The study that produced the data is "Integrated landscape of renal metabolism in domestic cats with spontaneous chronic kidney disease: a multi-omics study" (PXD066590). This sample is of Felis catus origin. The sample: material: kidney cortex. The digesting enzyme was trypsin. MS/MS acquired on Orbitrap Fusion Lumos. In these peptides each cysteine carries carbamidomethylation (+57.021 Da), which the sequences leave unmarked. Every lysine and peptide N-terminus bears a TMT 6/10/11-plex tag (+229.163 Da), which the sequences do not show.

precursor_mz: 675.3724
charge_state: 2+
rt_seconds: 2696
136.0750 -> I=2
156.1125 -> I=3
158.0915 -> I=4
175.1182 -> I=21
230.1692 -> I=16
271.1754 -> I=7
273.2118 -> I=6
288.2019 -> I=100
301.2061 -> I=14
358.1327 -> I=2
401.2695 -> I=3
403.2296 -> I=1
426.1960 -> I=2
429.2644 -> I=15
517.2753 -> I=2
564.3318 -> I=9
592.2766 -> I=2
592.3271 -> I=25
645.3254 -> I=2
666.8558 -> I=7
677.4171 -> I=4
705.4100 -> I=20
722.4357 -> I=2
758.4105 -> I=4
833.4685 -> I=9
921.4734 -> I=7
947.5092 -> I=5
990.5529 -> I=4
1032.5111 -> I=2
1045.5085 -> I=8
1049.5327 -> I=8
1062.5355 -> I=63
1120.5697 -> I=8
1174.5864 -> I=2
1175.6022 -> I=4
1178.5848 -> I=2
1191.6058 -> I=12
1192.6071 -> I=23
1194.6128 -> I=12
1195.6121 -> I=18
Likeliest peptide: AQYLQNDIR
Estimated probability: 99%
PTMs: only the fixed ones
Mass error: +0.0 ppm
Matched intensity: 80%
Bond coverage: 8 of 8
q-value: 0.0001
Source protein: DSBA-like thioredoxin domain-containing protein (GSTK1, A0ABI7Y9V5)
Neutral mass: 1348.730 Da
Order not shown by the fragments: none
Assignments: {"175.12": "y1 +R", "288.20": "y2 +I", "403.23": "y3 +D", "517.28": "y4 +N", "645.33": "y5 +Q", "758.41": "y6 +L", "921.47": "y7 +Y", "1049.53": "y8 +Q", "301.21": "b1 +A", "429.26": "b2 +Q", "592.33": "b3 +Y", "705.41": "b4 +L", "833.47": "b5 +Q", "947.51": "b6 +N", "1062.54": "b7 +D", "158.09": "y1-NH3", "271.18": "y2-NH3", "1032.51": "y8-NH3", "1045.51": "b7-NH3", "273.21": "a1", "401.27": "a2", "564.33": "a3", "677.42": "a4", "666.86": "parent-NH3++", "358.13": "QND internal", "136.08": "immonium Y", "230.17": "cleaved tag"}